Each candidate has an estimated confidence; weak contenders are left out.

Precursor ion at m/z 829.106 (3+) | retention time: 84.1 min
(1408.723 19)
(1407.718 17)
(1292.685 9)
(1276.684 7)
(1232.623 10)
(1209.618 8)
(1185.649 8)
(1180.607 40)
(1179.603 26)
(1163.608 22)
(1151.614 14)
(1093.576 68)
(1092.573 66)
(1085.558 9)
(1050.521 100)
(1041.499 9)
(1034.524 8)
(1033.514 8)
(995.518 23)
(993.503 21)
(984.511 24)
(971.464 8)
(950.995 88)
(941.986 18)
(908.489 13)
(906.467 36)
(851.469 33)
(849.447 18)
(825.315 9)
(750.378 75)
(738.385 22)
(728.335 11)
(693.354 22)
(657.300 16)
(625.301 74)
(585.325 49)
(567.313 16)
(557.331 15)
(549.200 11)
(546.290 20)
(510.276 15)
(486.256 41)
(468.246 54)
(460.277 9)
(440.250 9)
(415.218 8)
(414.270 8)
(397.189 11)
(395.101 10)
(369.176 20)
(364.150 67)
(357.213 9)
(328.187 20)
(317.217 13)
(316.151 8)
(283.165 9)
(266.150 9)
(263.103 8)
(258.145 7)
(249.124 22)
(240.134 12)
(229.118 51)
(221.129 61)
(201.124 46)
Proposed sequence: N(deam)LVSAVPPAMLDLLGSGVGFGGDAVK 0.98
Modifications: deamidation on N1
Chemical formula: C111H181N27O35S
Monoisotopic mass: 2484.2934 Da
Share of listed intensity explained: 56%
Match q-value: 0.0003
Observed mass: 2484.296 Da
Annotated peaks: 317.217 y_3, 546.290 y_6, 693.354 y_7, 750.378 y_8, 849.447 y_9, 906.467 y_10, 993.503 y_11, 1050.521 y_12, 1163.608 y_13, 1276.684 y_14, 950.995 y_20(2+), 1185.649 y_25(2+), 229.118 b_2, 328.187 b_3, 415.218 b_4, 486.256 b_5, 585.325 b_6, 1209.618 b_12, 941.986 y_20-H2O(2+), 468.246 b_5-H2O, 567.313 b_6-H2O, 201.124 a_2, 557.331 a_6, 240.134 internal VSA-H2O, 258.145 internal VSA, 266.150 internal PPA, 357.213 internal VSAV, 397.189 internal PPAM, 510.276 internal PPAML, 625.301 internal PPAMLD

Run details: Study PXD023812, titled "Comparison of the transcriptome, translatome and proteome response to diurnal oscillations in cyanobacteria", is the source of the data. The sample was prepared from Synechocystis sp. PCC 6803 substr. GT-I. The sample: strain: PCC 6803 substrain GT-I; material: cells; medium: BG-11; setting: turbidostat photobioreactor, artificial day-night light regime, 7% CO2. Digestion was done with trypsin. The mass spectrometer used was Q Exactive HF, with HCD as the fragmentation method.